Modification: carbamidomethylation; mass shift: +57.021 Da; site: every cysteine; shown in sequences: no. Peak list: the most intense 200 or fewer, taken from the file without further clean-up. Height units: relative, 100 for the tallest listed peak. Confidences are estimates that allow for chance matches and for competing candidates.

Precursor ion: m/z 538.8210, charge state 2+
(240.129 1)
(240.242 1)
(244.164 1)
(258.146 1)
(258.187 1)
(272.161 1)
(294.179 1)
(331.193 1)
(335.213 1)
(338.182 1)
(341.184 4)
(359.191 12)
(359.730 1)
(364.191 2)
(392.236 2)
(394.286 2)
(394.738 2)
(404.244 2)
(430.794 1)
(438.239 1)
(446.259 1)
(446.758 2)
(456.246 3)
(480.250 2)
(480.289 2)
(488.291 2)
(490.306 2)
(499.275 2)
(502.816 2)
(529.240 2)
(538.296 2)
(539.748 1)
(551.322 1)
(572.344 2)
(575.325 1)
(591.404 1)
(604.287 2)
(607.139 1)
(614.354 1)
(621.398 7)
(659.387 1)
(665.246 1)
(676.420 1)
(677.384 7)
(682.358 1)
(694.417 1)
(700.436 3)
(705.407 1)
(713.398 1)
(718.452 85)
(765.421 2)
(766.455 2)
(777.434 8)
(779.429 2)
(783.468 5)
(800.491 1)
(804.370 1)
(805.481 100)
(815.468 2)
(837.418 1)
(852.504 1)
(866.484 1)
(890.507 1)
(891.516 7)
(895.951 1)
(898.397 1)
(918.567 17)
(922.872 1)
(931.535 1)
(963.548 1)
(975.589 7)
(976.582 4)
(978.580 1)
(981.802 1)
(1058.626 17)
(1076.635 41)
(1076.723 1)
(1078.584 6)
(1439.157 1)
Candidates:
1. TGLSPLK[hydroxyisobutyryl]FK, 90%
PTMs: hydroxyisobutyrylation on K7
Molecular formula: C51H85N11O14
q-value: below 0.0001
Species: Mus musculus
Measured neutral mass: 1075.627 Da
Assigned peaks:
y2+ 294.179
y4+ 621.398
y5+ 718.452
y5++ 359.730
y6+ 805.481
y7+ 918.567
y8+ 975.589
b3+ 272.161
b4+ 359.191
b5+ 456.246
b7+ 783.468
b7++ 392.236
y3-H2O+ 490.306
b4-H2O+ 341.184
b5-H2O+ 438.239
b6-H2O+ 551.322
a3+ 244.164
parent+ 1076.635
int. GLS 258.146
int. PLK[hydroxyisobutyryl]F 572.344

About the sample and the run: The analysed material came from Mus musculus. Conditions of this sample: material: kidney. The protease here was trypsin. Data acquired on timsTOF Pro. Where isotope peaks gave a fragment's charge, it was converted to its singly charged m/z.